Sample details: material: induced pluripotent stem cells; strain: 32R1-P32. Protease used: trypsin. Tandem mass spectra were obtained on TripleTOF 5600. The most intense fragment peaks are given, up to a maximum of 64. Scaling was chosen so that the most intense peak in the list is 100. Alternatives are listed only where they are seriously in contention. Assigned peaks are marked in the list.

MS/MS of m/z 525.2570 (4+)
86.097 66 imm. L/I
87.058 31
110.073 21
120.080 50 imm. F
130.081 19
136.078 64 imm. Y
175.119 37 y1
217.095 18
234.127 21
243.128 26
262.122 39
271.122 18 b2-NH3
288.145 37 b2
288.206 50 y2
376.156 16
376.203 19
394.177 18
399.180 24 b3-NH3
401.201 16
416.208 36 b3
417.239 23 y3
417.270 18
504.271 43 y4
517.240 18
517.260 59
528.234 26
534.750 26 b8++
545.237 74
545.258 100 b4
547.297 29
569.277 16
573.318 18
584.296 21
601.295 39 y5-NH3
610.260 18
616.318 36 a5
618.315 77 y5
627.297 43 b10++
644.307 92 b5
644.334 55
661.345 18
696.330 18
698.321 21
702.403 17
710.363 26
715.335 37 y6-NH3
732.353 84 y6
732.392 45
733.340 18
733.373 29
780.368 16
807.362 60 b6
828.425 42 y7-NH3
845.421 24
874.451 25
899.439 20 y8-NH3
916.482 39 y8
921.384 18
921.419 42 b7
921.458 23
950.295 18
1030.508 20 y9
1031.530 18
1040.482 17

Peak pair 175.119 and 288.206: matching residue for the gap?
Measured gap 113.087 versus residue mass 113.084: a match to leucine or isoleucine (L/I).

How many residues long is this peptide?
17 amino acid residues.

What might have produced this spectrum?
RMQEVYNFNAINNSEIR
ID confidence: 0.99
Runners-up: none close

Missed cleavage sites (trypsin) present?
The count is 1, after R1.

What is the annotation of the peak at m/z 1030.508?
m/z 1030.508 is identified as y9, representing the last 9 residues (NAINNSEIR), charge 1+.

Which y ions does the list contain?
y1, y2, y3, y4, y5, y6, y8 and y9.

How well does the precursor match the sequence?
The calculated m/z equals 525.2588; accordingly, the error equals -3.5 ppm.